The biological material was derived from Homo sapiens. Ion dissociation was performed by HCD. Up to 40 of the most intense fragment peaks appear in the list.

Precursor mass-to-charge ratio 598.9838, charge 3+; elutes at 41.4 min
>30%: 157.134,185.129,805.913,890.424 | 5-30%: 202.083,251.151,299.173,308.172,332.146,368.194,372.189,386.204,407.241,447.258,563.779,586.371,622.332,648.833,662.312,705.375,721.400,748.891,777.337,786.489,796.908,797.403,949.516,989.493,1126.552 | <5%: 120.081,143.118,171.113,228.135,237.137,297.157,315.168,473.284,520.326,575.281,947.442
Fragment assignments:
y3 +PTD 332.146
y5 +SR 575.281
y6 +S 662.312
y7 +D 777.337
y8 +L 890.424
y9 +V 989.493
y10 +H 1126.552
y10^2+ 563.779
y12^2+ +GI 648.833
y13^2+ +L 705.375
y14^2+ +S 748.891
y15^2+ +N 805.913
b2 +AI 185.129
b3 +N 299.173
b4 +S 386.204
y15-18^2+ 796.908
y15-17^2+ 797.403
b4-18 368.194
a2 157.134
int(LG-28) 143.118
int(LG) 171.113
int(NS) 202.083
int(IN) 228.135
int(HV) 237.137
int(IH) 251.151
int(INS-18) 297.157
int(GIH) 308.172
int(INS) 315.168
int(NSLG) 372.189
int(GIHV) 407.241
Best candidate: AINSLGIHVLDSSRPTD (confidence 99%)
Mods: none
Precursor mass error: +1.3 ppm
Cleavages seen: 11 of 16
From protein: ATPase WRNIP1 (WRNIP1, Q96S55)
Residues: 392-408
Observed mass: 1793.930 Da